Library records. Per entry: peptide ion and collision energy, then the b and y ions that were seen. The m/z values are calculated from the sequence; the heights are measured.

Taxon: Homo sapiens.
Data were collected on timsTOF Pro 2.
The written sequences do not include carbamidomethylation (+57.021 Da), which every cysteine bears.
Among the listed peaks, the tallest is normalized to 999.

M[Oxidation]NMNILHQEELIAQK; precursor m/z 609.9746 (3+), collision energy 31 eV
[262.086,297] <b2>
[346.208,278] <y3>
[393.126,442] <b3>
[459.293,351] <y4>
[479.764,611] <y8 2+>
[507.169,520] <b4>
[548.293,911] <y9 2+>
[572.377,346] <y5>
[604.835,401] <y10 2+>
[620.253,276] <b5>
[628.774,999] <b10 2+>
[661.377,617] <y11 2+>
[685.316,640] <b11 2+>
[701.419,278] <y6>
[718.399,786] <y12 2+>
[733.337,237] <b6>
[783.919,354] <y13 2+>
[830.462,312] <y7>
[840.941,330] <y14 2+>
[870.396,377] <b7>
[958.520,315] <y8>
[1095.579,195] <y9>
[1208.663,224] <y10>

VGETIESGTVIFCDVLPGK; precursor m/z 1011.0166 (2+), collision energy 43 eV
[414.271,781] <y4>
[500.271,901] <b5>
[629.314,999] <b6>
[716.346,864] <b7>
[788.397,743] <y7>
[935.466,526] <y8>
[1048.550,623] <y9>
[1147.618,616] <y10>
[1607.762,421] <b15>

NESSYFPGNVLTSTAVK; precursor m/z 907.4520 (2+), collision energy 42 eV
[331.125,552] <b3>
[418.266,791] <y4>
[505.298,766] <y5>
[581.220,815] <b5>
[606.346,625] <y6>
[719.430,999] <y7>
[728.289,895] <b6>
[882.363,760] <b8>
[989.563,686] <y10>
[1086.615,938] <y11>
[1095.474,588] <b10>
[1233.684,300] <y12>
[1396.747,925] <y13>
[1570.811,533] <y15>

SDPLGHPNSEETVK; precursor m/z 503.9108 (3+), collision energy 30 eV
[300.119,338] <b3>
[347.229,242] <y3>
[452.225,549] <y8 2+>
[470.225,780] <b5>
[520.754,607] <y9 2+>
[549.265,819] <y10 2+>
[605.807,734] <y11 2+>
[607.283,377] <b6>
[654.333,999] <y12 2+>
[692.346,888] <y6>
[711.847,507] <y13 2+>
[806.389,519] <y7>
[903.442,307] <y8>

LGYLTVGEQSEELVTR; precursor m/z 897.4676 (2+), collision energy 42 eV
[276.167,315] <y2>
[334.176,999] <b3>
[488.319,334] <y4>
[548.308,294] <b5>
[617.362,337] <y5>
[647.376,306] <b6>
[833.436,473] <y7>
[961.495,535] <y8>
[961.499,337] <b9>
[1090.537,402] <y9>
[1147.559,189] <y10>
[1246.627,356] <y11>
[1347.675,247] <y12>
[1460.759,213] <y13>

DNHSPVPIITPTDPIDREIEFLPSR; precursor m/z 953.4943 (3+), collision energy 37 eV
[454.168,680] <b4>
[573.817,288] <y9 2+>
[650.289,580] <b6>
[736.399,689] <y12 2+>
[793.912,999] <y13 2+>
[973.510,161] <b9>
[990.525,375] <y8>
[1000.028,489] <y17 2+>
[1105.097,523] <y19 2+>
[1203.157,580] <y21 2+>
[1246.673,414] <y22 2+>
[1387.685,401] <b13>

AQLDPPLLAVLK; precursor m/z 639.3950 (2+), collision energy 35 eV
[313.187,390] <b3>
[359.265,539] <y3>
[428.214,581] <b4>
[430.302,748] <y4>
[525.267,758] <b5>
[543.386,651] <y5>
[753.523,585] <y7>
[848.488,469] <b8>
[850.576,999] <y8>
[965.603,149] <y9>
[1078.687,692] <y10>